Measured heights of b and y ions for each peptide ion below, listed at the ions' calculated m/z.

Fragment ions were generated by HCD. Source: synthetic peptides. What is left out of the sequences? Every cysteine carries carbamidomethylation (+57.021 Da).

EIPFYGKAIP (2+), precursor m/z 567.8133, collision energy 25
Masse 116.07, Int. 48 <y1>
Masse 243.13, Int. 14 <b2>
Masse 446.75, Int. 100 <y8 2+>
Masse 648.37, Int. 8 <y6>
Masse 892.49, Int. 28 <y8>
Masse 906.47, Int. 9 <b8>
Masse 1019.56, Int. 20 <b9>

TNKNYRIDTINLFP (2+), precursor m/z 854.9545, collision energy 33
Masse 116.07, Int. 30 <y1>
Masse 216.10, Int. 9 <b2>
Masse 263.14, Int. 25 <y2>
Masse 344.19, Int. 4 <b3>
Masse 458.24, Int. 4 <b4>
Masse 503.26, Int. 3 <b8 2+>
Masse 553.78, Int. 6 <b9 2+>
Masse 610.33, Int. 14 <b10 2+>
Masse 667.35, Int. 100 <b11 2+>
Masse 723.89, Int. 34 <b12 2+>
Masse 777.40, Int. 7 <b6>
Masse 797.42, Int. 9 <b13 2+>
Masse 1005.51, Int. 10 <b8>
Masse 1106.56, Int. 6 <b9>
Masse 1219.64, Int. 11 <b10>
Masse 1333.69, Int. 25 <b11>
Masse 1446.77, Int. 15 <b12>
Masse 1593.84, Int. 5 <b13>

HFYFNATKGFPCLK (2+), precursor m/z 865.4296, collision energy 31
Masse 147.11, Int. 7 <y1>
Masse 260.20, Int. 10 <y2>
Masse 285.13, Int. 100 <b2>
Masse 420.23, Int. 5 <y3>
Masse 448.20, Int. 20 <b3>
Masse 517.28, Int. 63 <y4>
Masse 595.27, Int. 7 <b4>
Masse 607.29, Int. 4 <b10 2+>
Masse 641.83, Int. 5 <y11 2+>
Masse 664.35, Int. 10 <y5>
Masse 709.31, Int. 9 <b5>
Masse 721.37, Int. 31 <y6>
Masse 723.37, Int. 9 <y12 2+>
Masse 792.38, Int. 9 <b13 2+>
Masse 796.90, Int. 27 <y13 2+>
Masse 849.47, Int. 16 <y7>
Masse 950.51, Int. 15 <y8>
Masse 1009.49, Int. 12 <b8>
Masse 1021.55, Int. 15 <y9>
Masse 1066.51, Int. 4 <b9>
Masse 1135.59, Int. 23 <y10>
Masse 1213.58, Int. 25 <b10>
Masse 1282.66, Int. 34 <y11>
Masse 1445.72, Int. 54 <y12>
Masse 1592.79, Int. 10 <y13>

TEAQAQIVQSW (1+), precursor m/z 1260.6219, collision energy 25
Masse 205.10, Int. 1 <y1>
Masse 231.10, Int. 2 <b2>
Masse 302.13, Int. 3 <b3>
Masse 420.19, Int. 6 <y3>
Masse 430.19, Int. 13 <b4>
Masse 501.23, Int. 17 <b5>
Masse 519.26, Int. 3 <y4>
Masse 629.29, Int. 44 <b6>
Masse 632.34, Int. 6 <y5>
Masse 742.37, Int. 100 <b7>
Masse 760.40, Int. 11 <y6>
Masse 831.44, Int. 6 <y7>
Masse 841.44, Int. 69 <b8>
Masse 959.49, Int. 3 <y8>
Masse 969.50, Int. 36 <b9>
Masse 1030.53, Int. 5 <y9>
Masse 1056.53, Int. 37 <b10>

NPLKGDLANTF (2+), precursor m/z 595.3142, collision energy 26
Masse 166.09, Int. 51 <y1>
Masse 212.10, Int. 17 <b2>
Masse 267.13, Int. 99 <y2>
Masse 325.19, Int. 26 <b3>
Masse 381.18, Int. 15 <y3>
Masse 405.23, Int. 11 <b8 2+>
Masse 452.21, Int. 3 <y4>
Masse 453.28, Int. 12 <b4>
Masse 462.25, Int. 42 <b9 2+>
Masse 489.77, Int. 23 <y9 2+>
Masse 510.30, Int. 3 <b5>
Masse 512.77, Int. 79 <b10 2+>
Masse 538.29, Int. 24 <y10 2+>
Masse 565.30, Int. 2 <y5>
Masse 625.33, Int. 10 <b6>
Masse 737.35, Int. 3 <y7>
Masse 738.41, Int. 25 <b7>
Masse 809.45, Int. 87 <b8>
Masse 865.44, Int. 21 <y8>
Masse 923.49, Int. 100 <b9>
Masse 978.53, Int. 11 <y9>
Masse 1024.54, Int. 20 <b10>
Masse 1075.58, Int. 3 <y10>

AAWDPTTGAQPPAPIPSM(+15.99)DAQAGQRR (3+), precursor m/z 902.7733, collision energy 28
Masse 143.08, Int. 3 <b2>
Masse 175.12, Int. 4 <y1>
Masse 329.16, Int. 4 <b3>
Masse 393.72, Int. 3 <y7 2+>
Masse 444.19, Int. 12 <b4>
Masse 616.79, Int. 14 <y11 2+>
Masse 721.86, Int. 6 <y13 2+>
Masse 743.34, Int. 6 <b7>
Masse 757.38, Int. 4 <y14 2+>
Masse 786.43, Int. 7 <y7>
Masse 800.36, Int. 3 <b8>
Masse 805.91, Int. 10 <y15 2+>
Masse 854.43, Int. 100 <y16 2+>
Masse 871.39, Int. 7 <b9>
Masse 918.46, Int. 12 <y17 2+>
Masse 953.98, Int. 8 <y18 2+>
Masse 982.49, Int. 28 <y19 2+>
Masse 999.45, Int. 9 <b10>
Masse 1033.02, Int. 10 <y20 2+>
Masse 1083.54, Int. 7 <y21 2+>
Masse 1132.07, Int. 55 <y22 2+>
Masse 1189.58, Int. 12 <y23 2+>

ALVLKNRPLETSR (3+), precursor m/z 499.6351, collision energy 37
Masse 175.12, Int. 9 <y1>
Masse 185.13, Int. 32 <b2>
Masse 262.15, Int. 1 <y2>
Masse 284.20, Int. 7 <b3>
Masse 351.69, Int. 1 <y6 2+>
Masse 363.20, Int. 8 <y3>
Masse 398.26, Int. 1 <b7 2+>
Masse 429.74, Int. 3 <y7 2+>
Masse 486.76, Int. 21 <y8 2+>
Masse 492.24, Int. 2 <y4>
Masse 550.81, Int. 59 <y9 2+>
Masse 605.33, Int. 1 <y5>
Masse 607.35, Int. 100 <y10 2+>
Masse 656.89, Int. 78 <y11 2+>
Masse 702.38, Int. 19 <y6>
Masse 713.43, Int. 5 <y12 2+>

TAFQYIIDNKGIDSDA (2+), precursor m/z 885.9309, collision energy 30
Masse 173.09, Int. 58 <b2>
Masse 205.08, Int. 28 <y2>
Masse 320.16, Int. 46 <b3>
Masse 407.14, Int. 10 <y4>
Masse 448.22, Int. 54 <b4>
Masse 520.22, Int. 2 <y5>
Masse 577.25, Int. 6 <y6>
Masse 611.28, Int. 64 <b5>
Masse 662.33, Int. 1 <y12 2+>
Masse 705.34, Int. 27 <y7>
Masse 724.37, Int. 25 <b6>
Masse 740.38, Int. 1 <b13 2+>
Masse 819.38, Int. 50 <y8>
Masse 837.45, Int. 6 <b7>
Masse 934.41, Int. 71 <y9>
Masse 952.48, Int. 2 <b8>
Masse 1047.50, Int. 100 <y10>
Masse 1066.52, Int. 2 <b9>
Masse 1160.58, Int. 69 <y11>
Masse 1251.64, Int. 7 <b11>
Masse 1323.64, Int. 60 <y12>
Masse 1364.72, Int. 7 <b12>
Masse 1451.70, Int. 7 <y13>
Masse 1479.75, Int. 5 <b13>
Masse 1598.77, Int. 2 <y14>

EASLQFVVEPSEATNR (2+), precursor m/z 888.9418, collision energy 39
Masse 175.12, Int. 21 <y1>
Masse 201.09, Int. 15 <b2>
Masse 288.12, Int. 23 <b3>
Masse 289.16, Int. 5 <y2>
Masse 390.21, Int. 5 <y3>
Masse 401.20, Int. 4 <b4>
Masse 461.25, Int. 28 <y4>
Masse 529.26, Int. 3 <b5>
Masse 590.29, Int. 4 <y5>
Masse 676.33, Int. 2 <b6>
Masse 677.32, Int. 4 <y6>
Masse 774.37, Int. 100 <y7>
Masse 903.42, Int. 25 <y8>
Masse 1002.49, Int. 47 <y9>
Masse 1101.55, Int. 31 <y10>
Masse 1248.62, Int. 29 <y11>
Masse 1376.68, Int. 7 <y12>

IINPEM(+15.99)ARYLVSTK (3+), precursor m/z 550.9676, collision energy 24
Masse 147.11, Int. 1 <y1>
Masse 227.18, Int. 17 <b2>
Masse 248.16, Int. 1 <y2>
Masse 335.19, Int. 1 <y3>
Masse 341.22, Int. 6 <b3>
Masse 434.26, Int. 1 <y4>
Masse 469.28, Int. 1 <y8 2+>
Masse 542.79, Int. 1 <y9 2+>
Masse 607.32, Int. 1 <y10 2+>
Masse 609.32, Int. 1 <b10 2+>
Masse 655.84, Int. 41 <y11 2+>
Masse 658.86, Int. 1 <b11 2+>
Masse 710.41, Int. 1 <y6>
Masse 712.86, Int. 100 <y12 2+>
Masse 769.41, Int. 13 <y13 2+>
Masse 866.51, Int. 1 <y7>
Masse 937.55, Int. 1 <y8>
Masse 1084.58, Int. 1 <y9>
Masse 1213.62, Int. 1 <y10>